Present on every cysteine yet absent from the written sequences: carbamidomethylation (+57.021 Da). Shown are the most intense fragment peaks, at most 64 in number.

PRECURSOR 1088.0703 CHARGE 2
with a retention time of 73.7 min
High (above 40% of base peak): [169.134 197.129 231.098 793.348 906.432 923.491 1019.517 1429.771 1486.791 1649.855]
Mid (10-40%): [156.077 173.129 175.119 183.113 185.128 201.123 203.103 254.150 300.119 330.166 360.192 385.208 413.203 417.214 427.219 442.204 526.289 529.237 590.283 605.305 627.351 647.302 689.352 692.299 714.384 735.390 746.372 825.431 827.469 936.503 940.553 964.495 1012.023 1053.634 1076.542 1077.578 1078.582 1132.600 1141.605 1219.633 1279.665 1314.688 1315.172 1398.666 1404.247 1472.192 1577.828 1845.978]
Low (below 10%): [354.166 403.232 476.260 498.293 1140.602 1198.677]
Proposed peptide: TEVPVYGPLSLLITYSGTQH (99%)
Modifications: none; Formula: C100H155N23O31; From protein: DUF4845 domain-containing protein (H16_A2556, Q0K8N2)
Matched peaks:
y1: 156.077
y4: 442.204
y5: 529.237
y6: 692.299
y7: 793.348
y8: 906.432
y9: 1019.517
y10: 1132.600
y11: 1219.633
y13: 1429.771
y14: 1486.791
y15: 1649.855
y15^2+: 825.431
y17: 1845.978
y17^2+: 923.491
b2: 231.098
b3: 330.166
b4: 427.219
b5: 526.289
b6: 689.352
b7: 746.372
y14-NH3^2+: 735.390
a2: 203.103
a5: 498.293
internal VP-CO: 169.134
internal LS-CO: 173.129
internal LS-H2O: 183.113
internal VP: 197.129
internal LS: 201.123
internal PVY: 360.192
internal PVYG: 417.214
internal PVYGPL: 627.351

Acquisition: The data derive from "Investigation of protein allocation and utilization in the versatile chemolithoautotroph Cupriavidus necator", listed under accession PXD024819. In terms of species, the sample is from Cupriavidus necator H16. Recorded for this sample: strain: H16 (DSM 428); genome: GCA_000009285.2; material: whole cells; setting: chemostat steady state; medium: minimal medium, ammonium limitation (fructose carbon source); dilution rate: 0.25 per hour. Proteins were cut into peptides with trypsin. The spectra come from Q Exactive HF, and fragmentation was by HCD.